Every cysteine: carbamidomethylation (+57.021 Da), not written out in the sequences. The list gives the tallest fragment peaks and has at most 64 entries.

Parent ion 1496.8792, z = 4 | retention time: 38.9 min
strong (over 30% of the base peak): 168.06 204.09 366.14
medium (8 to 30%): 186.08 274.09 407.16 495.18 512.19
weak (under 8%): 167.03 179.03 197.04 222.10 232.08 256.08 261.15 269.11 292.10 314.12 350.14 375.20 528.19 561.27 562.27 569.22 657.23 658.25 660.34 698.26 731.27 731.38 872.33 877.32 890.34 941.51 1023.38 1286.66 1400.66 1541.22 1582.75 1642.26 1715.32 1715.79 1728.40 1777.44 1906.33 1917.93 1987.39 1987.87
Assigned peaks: nothing assigned
Peptide: no reliable match
Neutral mass: 5983.488 Da

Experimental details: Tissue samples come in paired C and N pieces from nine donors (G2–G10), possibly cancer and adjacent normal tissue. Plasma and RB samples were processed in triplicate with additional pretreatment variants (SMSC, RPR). For digestion, trypsin was used. Fragmentation was carried out by HCD.